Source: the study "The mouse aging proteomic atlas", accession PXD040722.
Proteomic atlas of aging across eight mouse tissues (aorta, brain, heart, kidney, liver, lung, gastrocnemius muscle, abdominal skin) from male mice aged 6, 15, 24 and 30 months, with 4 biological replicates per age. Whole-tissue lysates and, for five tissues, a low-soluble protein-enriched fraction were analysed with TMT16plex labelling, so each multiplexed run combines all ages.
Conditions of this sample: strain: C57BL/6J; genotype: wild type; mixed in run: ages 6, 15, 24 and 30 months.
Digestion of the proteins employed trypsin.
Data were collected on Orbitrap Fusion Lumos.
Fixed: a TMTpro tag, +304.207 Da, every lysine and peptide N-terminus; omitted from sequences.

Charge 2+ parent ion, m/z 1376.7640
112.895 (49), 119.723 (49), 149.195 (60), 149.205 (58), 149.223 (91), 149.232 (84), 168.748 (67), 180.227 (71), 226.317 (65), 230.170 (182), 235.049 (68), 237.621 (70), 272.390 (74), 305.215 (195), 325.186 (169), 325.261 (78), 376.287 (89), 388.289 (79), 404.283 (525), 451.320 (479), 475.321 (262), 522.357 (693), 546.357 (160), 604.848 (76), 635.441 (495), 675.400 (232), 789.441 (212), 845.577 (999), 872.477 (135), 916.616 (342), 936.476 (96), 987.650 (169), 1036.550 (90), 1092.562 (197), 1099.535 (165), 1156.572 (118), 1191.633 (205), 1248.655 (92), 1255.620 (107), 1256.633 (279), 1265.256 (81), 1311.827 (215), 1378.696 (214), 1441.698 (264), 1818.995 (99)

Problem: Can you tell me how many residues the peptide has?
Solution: The peptide is 21 residues long.

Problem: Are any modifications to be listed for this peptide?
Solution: Yes, the peptide bears oxidation on M6.

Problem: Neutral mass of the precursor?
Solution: 2751.513 Da, obtained as 2 × (m/z − 1.00728).

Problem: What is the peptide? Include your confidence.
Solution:
1) VAAENM(+15.99)YGVGEPVQAAPIIAK, probability 99%

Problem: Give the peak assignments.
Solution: 305.22 (whole tag) | 325.19 (int PVQ) | 376.29 (a1) | 404.28 (b1) | 451.32 (y1) | 475.32 (b2) | 522.36 (y2) | 546.36 (b3) | 635.44 (y3) | 675.40 (b4) | 789.44 (b5) | 845.58 (y5) | 872.48 (b6-CH4SO) | 916.62 (y6) | 936.48 (b6) | 987.65 (y7) | 1092.56 (b8-CH4SO) | 1099.54 (b7) | 1156.57 (b8) | 1191.63 (b9-CH4SO) | 1248.66 (b10-CH4SO) | 1255.62 (b9) | 1311.83 (y10) | 1441.70 (b11)

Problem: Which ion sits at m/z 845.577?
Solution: m/z: 845.577 | Ion: y5 | Description: the last 5 residues (PIIAK), charge 1+